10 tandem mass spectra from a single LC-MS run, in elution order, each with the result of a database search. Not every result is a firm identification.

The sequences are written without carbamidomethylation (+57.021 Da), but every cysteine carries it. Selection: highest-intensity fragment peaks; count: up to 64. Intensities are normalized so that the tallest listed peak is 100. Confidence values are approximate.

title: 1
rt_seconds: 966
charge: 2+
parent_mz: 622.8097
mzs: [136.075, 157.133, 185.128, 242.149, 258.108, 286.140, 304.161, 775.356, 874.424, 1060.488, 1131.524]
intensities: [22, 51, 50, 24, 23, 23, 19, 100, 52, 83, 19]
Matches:
  LAGEVENEVER (prob. 99%)
Fragment annotation:
304.161 → y(2)
775.356 → y(6)
874.424 → y(7)
1060.488 → y(9)
1131.524 → y(10)
185.128 → b(2)
242.149 → b(3)
157.133 → a(2)
258.108 → internal AGE
286.140 → internal GEV

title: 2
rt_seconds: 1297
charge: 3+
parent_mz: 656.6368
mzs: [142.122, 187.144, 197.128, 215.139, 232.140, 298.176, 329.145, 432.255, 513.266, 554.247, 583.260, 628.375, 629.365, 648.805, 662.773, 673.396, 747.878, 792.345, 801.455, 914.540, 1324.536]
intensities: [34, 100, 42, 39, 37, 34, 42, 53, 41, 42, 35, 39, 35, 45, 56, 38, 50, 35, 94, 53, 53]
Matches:
  ITTTNICGSDLHMYEGR (prob. 90%)
Fragment annotation:
232.140 → y(2)
792.345 → y(6)
554.247 → y(9)++
1324.536 → y(11)
662.773 → y(11)++
215.139 → b(2)
197.128 → b(2)-H2O
298.176 → b(3)-H2O
513.266 → b(5)-H2O
187.144 → a(2)

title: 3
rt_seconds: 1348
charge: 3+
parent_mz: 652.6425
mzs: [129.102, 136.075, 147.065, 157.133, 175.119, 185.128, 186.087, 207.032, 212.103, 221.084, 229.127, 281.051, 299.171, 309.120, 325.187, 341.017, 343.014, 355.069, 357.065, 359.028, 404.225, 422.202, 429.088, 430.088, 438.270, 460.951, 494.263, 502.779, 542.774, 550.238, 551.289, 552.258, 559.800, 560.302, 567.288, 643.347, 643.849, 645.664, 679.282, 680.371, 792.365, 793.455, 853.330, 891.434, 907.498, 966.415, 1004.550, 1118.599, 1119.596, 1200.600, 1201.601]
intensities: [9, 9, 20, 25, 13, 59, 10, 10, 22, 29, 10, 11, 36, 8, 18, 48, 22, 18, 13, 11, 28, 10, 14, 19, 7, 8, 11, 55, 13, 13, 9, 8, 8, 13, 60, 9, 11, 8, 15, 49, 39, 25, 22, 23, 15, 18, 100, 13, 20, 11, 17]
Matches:
  EHLNEDDIVVIECSQR (prob. 90%)
Fragment annotation:
175.119 → y(1)
550.238 → y(4)
679.282 → y(5)
792.365 → y(6)
891.434 → y(7)
853.330 → b(7)
966.415 → b(8)
1200.600 → y(10)-H2O

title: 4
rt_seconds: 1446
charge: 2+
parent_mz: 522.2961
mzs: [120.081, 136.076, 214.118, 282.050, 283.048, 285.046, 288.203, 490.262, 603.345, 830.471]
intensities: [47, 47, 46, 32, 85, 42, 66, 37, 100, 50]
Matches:
  VNNLISDLR (prob. 99%)
Fragment annotation:
288.203 → y(2)
490.262 → y(4)
603.345 → y(5)
830.471 → y(7)
214.118 → b(2)

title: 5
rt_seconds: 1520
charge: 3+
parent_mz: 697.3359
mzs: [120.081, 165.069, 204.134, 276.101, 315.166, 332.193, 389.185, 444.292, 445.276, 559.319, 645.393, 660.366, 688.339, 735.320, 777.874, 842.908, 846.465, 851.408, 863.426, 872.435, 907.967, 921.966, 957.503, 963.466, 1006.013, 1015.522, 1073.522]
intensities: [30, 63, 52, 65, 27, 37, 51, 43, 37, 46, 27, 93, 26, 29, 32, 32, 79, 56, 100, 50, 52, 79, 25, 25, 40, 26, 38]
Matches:
  M[+15.9949]QIFYDKDCDLSIIQGK (prob. 90%)
Fragment annotation:
204.134 → y(2)
332.193 → y(3)
445.276 → y(4)
645.393 → y(6)
777.874 → y(13)++
851.408 → y(14)++
276.101 → b(2)
389.185 → b(3)
315.166 → y(3)-NH3
1015.522 → y(9)-H2O
963.466 → y(16)-NH3++
120.081 → immonium F

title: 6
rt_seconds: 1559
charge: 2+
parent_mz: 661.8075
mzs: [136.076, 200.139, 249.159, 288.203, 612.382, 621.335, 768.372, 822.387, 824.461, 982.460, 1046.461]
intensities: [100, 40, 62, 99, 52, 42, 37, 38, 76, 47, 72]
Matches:
  LYDYM[+15.9949]FADIR (prob. 90%)
Fragment annotation:
288.203 → y(2)
621.335 → y(5)
768.372 → y(6)
1046.461 → y(8)
982.460 → y(8)-CH4SO
249.159 → a(2)
136.076 → immonium Y

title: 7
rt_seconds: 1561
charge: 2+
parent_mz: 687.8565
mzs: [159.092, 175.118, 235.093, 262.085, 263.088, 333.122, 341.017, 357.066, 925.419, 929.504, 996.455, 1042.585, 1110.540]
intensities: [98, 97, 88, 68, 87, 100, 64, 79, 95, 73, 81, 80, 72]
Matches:
  M[+15.9949]NALTALSPLDGR (prob. 90%)
Fragment annotation:
175.118 → y(1)
929.504 → y(9)
1042.585 → y(10)
262.085 → b(2)
333.122 → b(3)

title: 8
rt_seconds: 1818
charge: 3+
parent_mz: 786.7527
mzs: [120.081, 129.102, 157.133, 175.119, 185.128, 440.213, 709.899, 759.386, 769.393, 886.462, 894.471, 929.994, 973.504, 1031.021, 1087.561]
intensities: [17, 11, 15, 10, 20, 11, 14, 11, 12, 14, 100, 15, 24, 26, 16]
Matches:
  LALDSAPASDTALTNLFTGRPAR (prob. 90%)
Fragment annotation:
175.119 → y(1)
894.471 → y(17)++
929.994 → y(18)++
973.504 → y(19)++
1031.021 → y(20)++
1087.561 → y(21)++
185.128 → b(2)
157.133 → a(2)
120.081 → immonium F

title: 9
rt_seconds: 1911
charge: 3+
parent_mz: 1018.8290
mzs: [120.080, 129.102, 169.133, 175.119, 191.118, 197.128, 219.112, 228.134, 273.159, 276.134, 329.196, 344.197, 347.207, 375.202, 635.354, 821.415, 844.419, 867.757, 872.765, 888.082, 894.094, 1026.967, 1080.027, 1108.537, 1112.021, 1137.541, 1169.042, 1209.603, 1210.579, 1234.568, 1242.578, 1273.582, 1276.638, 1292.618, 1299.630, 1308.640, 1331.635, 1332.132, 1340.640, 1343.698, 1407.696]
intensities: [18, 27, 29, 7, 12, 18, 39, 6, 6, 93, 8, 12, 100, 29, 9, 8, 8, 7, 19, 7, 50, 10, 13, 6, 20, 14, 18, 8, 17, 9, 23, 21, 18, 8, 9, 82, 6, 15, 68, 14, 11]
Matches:
  FAGVPVFNGLTDEYHPTQM[+15.9949]LADVLTM[+15.9949]R (prob. 45%)
  FAGVPVFNGLTDEYHPTQM[+15.9949]IADVLTM[+15.9949]R (prob. 45%)
Fragment annotation, assuming the first:
175.119 → y(1)
635.354 → y(5)
821.415 → y(7)
1209.603 → y(10)
1407.696 → y(12)
1026.967 → y(17)++
1112.021 → y(19)++
1169.042 → y(20)++
1242.578 → y(21)++
1340.640 → y(23)++
219.112 → b(2)
276.134 → b(3)
375.202 → b(4)
1343.698 → y(12)-CH4SO
1080.027 → y(19)-CH4SO++
1210.579 → y(21)-CH4SO++
1308.640 → y(23)-CH4SO++
1331.635 → y(23)-H2O++
1332.132 → y(23)-NH3++
191.118 → a(2)
347.207 → a(4)
169.133 → internal VP-CO
197.128 → internal VP
228.134 → internal AGV
344.197 → internal PVF
120.080 → immonium F

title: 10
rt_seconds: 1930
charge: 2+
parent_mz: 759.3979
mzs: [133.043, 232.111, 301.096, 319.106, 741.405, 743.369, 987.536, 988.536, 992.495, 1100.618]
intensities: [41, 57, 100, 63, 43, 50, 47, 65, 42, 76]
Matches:
  GTCVIIEDLADALK (prob. 60%)
  another sequence or form (prob. 40%)
Fragment annotation:
987.536 → y(9)
1100.618 → y(10)
319.106 → b(3)
301.096 → b(3)-H2O
133.043 → immonium C(cam)

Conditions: Metaproteomic analysis of biological traces recovered from historical garments to identify proteins from humans, microbes and other organisms. Thirteen textile samples were analysed. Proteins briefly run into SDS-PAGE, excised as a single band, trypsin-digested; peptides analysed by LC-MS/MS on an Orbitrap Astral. The sample: material: biological traces on historical clothing; extract: SDS-PAGE single band, trypsin digest. Proteins were cut into peptides with trypsin. Instrument = Orbitrap Astral.